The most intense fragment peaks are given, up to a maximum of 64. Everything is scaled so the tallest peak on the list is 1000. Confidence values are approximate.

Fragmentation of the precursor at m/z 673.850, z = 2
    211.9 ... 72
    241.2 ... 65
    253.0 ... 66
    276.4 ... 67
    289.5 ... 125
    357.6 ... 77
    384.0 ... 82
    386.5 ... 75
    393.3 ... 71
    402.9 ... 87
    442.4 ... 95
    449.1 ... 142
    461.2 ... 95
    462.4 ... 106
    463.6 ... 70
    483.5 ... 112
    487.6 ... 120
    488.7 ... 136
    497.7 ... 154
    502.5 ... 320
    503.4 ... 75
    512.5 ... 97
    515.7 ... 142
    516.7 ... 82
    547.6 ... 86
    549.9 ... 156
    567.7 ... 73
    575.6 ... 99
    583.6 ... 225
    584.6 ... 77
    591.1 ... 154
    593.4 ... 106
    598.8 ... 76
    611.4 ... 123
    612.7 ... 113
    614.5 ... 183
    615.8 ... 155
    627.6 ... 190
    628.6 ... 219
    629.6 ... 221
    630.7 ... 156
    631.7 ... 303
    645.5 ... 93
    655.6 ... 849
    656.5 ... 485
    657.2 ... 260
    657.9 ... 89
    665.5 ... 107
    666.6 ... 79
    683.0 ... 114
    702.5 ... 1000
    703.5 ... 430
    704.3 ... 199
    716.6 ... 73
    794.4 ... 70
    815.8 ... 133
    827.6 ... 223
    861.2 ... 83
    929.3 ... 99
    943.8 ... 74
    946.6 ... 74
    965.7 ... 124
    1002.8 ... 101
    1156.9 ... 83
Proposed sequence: TSDNNIAETLLR [confident]
Chemical formula: C55H95N17O22 | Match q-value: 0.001 | From protein: Carboxypeptidase (SLIV_07480, A0ABM5QXJ3) | Position in protein: 282-293 | Protein's organism: Streptomyces lividans | Neutral mass: 1345.685 Da | Residues the ladder does not order: T1-N5, L10-R12
Ions assigned: 276.4 (a3+), 502.5 (y4+), 503.4 (y4+ M+1), 614.5 (y5-NH3+ or y11-H2O++), 628.6 (b6-NH3+), 631.7 (y5+), 645.5 (b6+), 702.5 (y6+), 703.5 (y6+ M+1), 716.6 (b7+), 815.8 (y7+), 827.6 (b8-H2O+), 946.6 (b9+)

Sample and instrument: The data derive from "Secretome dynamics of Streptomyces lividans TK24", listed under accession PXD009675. The analysed material came from Streptomyces lividans TK24. Recorded for this sample: strain: TK24; material: culture supernatant (secretome); medium: minimal medium; time: late-log exponential phase; method: in-solution digestion. Enzyme used for proteolysis: trypsin. The data were collected using CID fragmentation. Fragment tolerance: 0.5 m/z.